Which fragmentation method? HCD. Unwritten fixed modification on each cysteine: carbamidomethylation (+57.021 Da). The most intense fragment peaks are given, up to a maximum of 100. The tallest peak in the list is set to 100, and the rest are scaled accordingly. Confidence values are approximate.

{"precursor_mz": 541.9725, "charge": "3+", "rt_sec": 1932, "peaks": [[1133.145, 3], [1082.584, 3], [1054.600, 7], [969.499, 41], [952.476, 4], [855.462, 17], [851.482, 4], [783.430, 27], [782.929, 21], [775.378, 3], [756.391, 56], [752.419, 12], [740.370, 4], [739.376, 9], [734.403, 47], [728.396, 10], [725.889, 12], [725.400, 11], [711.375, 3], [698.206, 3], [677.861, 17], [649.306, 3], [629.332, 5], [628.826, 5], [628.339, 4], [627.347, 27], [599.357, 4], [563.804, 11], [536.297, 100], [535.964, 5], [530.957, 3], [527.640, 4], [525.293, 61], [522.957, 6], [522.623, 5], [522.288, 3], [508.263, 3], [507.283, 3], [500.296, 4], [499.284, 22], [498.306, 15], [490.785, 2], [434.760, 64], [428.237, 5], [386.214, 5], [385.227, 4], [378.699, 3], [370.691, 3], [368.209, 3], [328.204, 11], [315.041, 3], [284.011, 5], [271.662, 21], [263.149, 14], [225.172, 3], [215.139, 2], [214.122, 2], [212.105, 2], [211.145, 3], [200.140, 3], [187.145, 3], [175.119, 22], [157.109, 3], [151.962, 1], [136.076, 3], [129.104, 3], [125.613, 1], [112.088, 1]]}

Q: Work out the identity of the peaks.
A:
mz,ion
536.297,p-NH3(3+)
434.760,y7(2+)
525.293,y4-NH3
756.391,b6
734.403,y12(2+)
969.499,b8
627.347,b5
499.284,y8(2+)
175.119,y1
271.662,y4(2+)
677.861,y11(2+)
855.462,b7
498.306,b4
263.149,y4-NH3(2+)
725.889,y12-NH3(2+)
752.419,y6-NH3
563.804,y9(2+)
328.204,y5(2+)
725.400,b12(2+)
728.396,a6
1054.600,a9
535.964,p-H2O(3+)
428.237,b7(2+)
851.482,y7-NH3
599.357,a5
952.476,b8-NH3
385.227,y6(2+)
211.145,IP internal
1082.584,b9
378.699,b6(2+)
157.109,y1-H2O
214.122,VN internal
212.105,PN internal
112.088,Imm-R-NH3

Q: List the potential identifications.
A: RLVEEEVNIPNRR
Chance of being right: 0.99
Alternatives: n/a

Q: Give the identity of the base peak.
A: mz=536.297; ion=p-NH3(3+); description=the whole peptide after loss of ammonia

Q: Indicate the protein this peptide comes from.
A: Methionine adenosyltransferase 2 subunit beta (MAT2B, Q9NZL9), residues 18 to 30.

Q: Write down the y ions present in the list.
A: y1, y4, y5, y6, y7, y8, y9, y11 and y12.